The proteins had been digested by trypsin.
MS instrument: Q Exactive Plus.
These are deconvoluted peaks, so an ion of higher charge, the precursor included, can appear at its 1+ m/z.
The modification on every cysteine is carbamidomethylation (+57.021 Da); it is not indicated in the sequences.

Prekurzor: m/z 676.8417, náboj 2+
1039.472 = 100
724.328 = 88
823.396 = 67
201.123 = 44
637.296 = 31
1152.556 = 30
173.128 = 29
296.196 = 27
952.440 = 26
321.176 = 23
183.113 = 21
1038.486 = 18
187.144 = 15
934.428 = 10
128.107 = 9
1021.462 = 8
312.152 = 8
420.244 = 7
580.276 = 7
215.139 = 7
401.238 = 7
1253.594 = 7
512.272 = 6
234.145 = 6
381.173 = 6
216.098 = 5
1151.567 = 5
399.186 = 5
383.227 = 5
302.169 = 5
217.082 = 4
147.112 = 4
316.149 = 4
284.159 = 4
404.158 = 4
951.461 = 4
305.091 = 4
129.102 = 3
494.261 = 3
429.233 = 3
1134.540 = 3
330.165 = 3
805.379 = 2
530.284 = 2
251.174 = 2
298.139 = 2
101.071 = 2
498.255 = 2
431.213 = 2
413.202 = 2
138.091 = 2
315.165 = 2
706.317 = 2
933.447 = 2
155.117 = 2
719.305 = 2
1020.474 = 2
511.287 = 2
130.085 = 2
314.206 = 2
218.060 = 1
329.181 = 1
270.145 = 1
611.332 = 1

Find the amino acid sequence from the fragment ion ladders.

Precursor m/z 676.8417, charge 2+, neutral mass 1351.669 Da.

y-ion series, C-terminus onward, starting at 19.018 (water plus a proton):
y1 147.112: +128.094 = K
y2 234.145: +87.033 = S
y3 321.176: +87.031 = S
y4 420.244: +99.068 = V
y5 580.276: +160.032 = C(+57.02)
y6 637.296: +57.020 = G
y7 724.328: +87.032 = S
y8 823.396: +99.068 = V
y9 952.440: +129.044 = possibly E
y10 1039.472: +87.032 = S
y11 1152.556: +113.084 = L/I
y12 1253.594: +101.038 = T
Taking the last y ion from MH+ leaves 99.08 = V

Starting from a proton (1.007), the b series reads from the N-terminus:
b2 201.123: +200.116 = a gap that could be L/I + S, or T + V
b3 314.206: +113.083 = L/I
b4 401.238: +87.032 = S
b5 530.284: +129.046 = possibly E

Sequence with mass gaps: VTLS{129.046}VSGCVSSK. Each L may be isoleucine.

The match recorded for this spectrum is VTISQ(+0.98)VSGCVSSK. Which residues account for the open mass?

129.046: Q(+0.98), 129.043 by calculation
The whole peptide comes to 1351.665 Da, against 1351.669 measured.

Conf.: confident
What each peak is: y(1)-H2O+ = 129.102, y(1)-NH3+ = 130.085, y(1)+ = 147.112, a(2)+ = 173.128, b(2)-H2O+ = 183.113, TI-CO internal = 187.144, b(2)+ = 201.123, TI internal = 215.139, SQ(+0.98) internal = 217.082, GC internal = 218.060, y(2)+ = 234.145, TIS-H2O internal = 284.159, b(3)-H2O+ = 296.196, SQ(+0.98)V-H2O internal = 298.139, TIS internal = 302.169, SGC internal = 305.091, ISQ(+0.98)-H2O internal = 312.152, b(3)+ = 314.206, SQ(+0.98)V internal = 316.149, y(3)+ = 321.176, ISQ(+0.98) internal = 330.165, b(4)-H2O+ = 383.227, b(4)+ = 401.238, VSGC internal = 404.158, y(4)+ = 420.244, ISQ(+0.98)V internal = 429.233, TISQ(+0.98) internal = 431.213, b(5)-H2O+ = 512.272, b(5)+ = 530.284, y(5)+ = 580.276, b(6)-H2O+ = 611.332, y(6)+ = 637.296, y(7)-H2O+ = 706.317, y(7)+ = 724.328, y(8)-H2O+ = 805.379, y(8)+ = 823.396, y(9)-H2O+ = 934.428, y(9)+ = 952.440, y(10)-H2O+ = 1021.462, y(10)+ = 1039.472, y(11)-H2O+ = 1134.540, y(11)+ = 1152.556, y(12)+ = 1253.594